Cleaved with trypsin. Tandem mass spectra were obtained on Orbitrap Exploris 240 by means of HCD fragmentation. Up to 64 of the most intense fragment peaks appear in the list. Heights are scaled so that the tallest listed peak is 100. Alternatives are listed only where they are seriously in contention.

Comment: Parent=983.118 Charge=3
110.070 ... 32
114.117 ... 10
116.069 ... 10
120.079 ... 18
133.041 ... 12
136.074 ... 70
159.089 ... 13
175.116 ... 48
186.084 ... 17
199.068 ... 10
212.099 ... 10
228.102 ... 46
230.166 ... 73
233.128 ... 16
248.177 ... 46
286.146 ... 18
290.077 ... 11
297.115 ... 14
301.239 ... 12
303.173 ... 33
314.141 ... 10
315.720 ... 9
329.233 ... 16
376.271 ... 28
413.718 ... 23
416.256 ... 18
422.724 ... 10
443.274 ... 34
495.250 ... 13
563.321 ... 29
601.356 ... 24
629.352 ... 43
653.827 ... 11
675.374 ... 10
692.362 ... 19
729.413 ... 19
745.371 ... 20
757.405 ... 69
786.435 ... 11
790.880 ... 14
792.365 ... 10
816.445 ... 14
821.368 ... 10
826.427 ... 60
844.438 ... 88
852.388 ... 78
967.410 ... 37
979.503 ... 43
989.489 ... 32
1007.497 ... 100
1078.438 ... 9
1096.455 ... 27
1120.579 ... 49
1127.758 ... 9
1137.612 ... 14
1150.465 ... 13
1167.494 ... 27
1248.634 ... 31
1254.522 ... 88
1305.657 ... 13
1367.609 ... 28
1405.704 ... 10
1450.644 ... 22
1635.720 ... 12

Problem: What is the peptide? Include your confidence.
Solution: [TMT6plex]-VNWQSYLQGQM[Oxidation]ISAEDC[Carbamidomethyl]EFIQR - secure

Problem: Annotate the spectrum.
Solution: 1007.497 [b(6)], 1254.522 [y(10)], 844.438 [b(5)], 852.388 [y(6)], 230.166 [intact tag], 136.074 [Y immonium], 757.405 [b(4)], 826.427 [b(5)-H2O], 1120.579 [b(7)], 175.116 [y(1)], 979.503 [a(6)], 629.352 [b(3)], 967.410 [y(7)], 443.274 [b(2)], 303.173 [y(2)], 989.489 [b(6)-H2O], 1248.634 [b(8)], 563.321 [y(4)], 1367.609 [y(11)], 1096.455 [y(8)], 1167.494 [y(9)], 601.356 [a(3)], 1450.644 [y(12)-CH4SO], 729.413 [a(4)], 692.362 [y(5)], 416.256 [y(3)], 286.146 [y(2)-NH3], 120.079 [F immonium], 186.084 [internal QG], 329.233 [b(1)], 816.445 [a(5)], 159.089 [W immonium], 1150.465 [y(9)-NH3], 1305.657 [b(9)], 133.041 [C(cam) immonium], 1635.720 [y(14)-CH4SO], 301.239 [a(1)], 290.077 [internal C[Carbamidomethyl]E], 314.141 [internal QGQ], 1078.438 [y(8)-H2O]